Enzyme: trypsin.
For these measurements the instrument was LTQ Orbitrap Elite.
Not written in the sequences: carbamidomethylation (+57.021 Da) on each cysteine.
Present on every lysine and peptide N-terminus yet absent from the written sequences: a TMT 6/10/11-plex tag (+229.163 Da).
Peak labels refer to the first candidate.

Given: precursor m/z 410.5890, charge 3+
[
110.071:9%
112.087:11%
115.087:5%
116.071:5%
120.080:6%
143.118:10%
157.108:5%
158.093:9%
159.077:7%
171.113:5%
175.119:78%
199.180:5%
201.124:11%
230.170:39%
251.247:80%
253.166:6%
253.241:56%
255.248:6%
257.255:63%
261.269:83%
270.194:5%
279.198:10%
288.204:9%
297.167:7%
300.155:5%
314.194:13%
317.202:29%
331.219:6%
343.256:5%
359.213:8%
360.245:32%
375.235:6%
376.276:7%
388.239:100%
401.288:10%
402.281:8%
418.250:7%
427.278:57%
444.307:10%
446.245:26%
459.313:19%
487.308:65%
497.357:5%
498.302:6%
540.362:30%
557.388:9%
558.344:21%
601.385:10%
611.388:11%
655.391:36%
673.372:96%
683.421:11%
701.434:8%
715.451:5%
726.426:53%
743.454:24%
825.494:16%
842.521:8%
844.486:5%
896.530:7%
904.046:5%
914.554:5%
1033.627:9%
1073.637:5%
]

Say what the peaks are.
175.119 -> y1 | 331.219 -> y2 | 444.307 -> y3 | 557.388 -> y4 | 279.198 -> y4 2+ | 743.454 -> y6 | 842.521 -> y7 | 317.202 -> b1 | 388.239 -> b2 | 487.308 -> b3 | 558.344 -> b4 | 673.372 -> b5 | 157.108 -> y1-H2O | 158.093 -> y1-NH3 | 314.194 -> y2-NH3 | 427.278 -> y3-NH3 | 540.362 -> y4-NH3 | 655.391 -> y5-NH3 | 726.426 -> y6-NH3 | 825.494 -> y7-NH3 | 896.530 -> y8-NH3 | 360.245 -> a2 | 459.313 -> a3 | 143.118 -> internal-AV-CO | 171.113 -> internal-AV | 270.194 -> internal-LR | 300.155 -> internal-ADI | 498.302 -> internal-DILR | 112.087 -> imm. R-NH3 | 230.170 -> intact tag

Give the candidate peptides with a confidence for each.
{"SAVADILRR": "99%"}

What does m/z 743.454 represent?
m/z 743.454 is labelled y6, which refers to the last 6 residues (ADILRR), charge 1+.

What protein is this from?
Echinoderm microtubule-associated protein-like 1/2 (MGAL_10B062815, A0A8B6GX62), residues 71 to 79.

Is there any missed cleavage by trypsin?
1 left uncut: after R8.

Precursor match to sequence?
From the calculated m/z, 410.5891, an error of -0.2 ppm follows.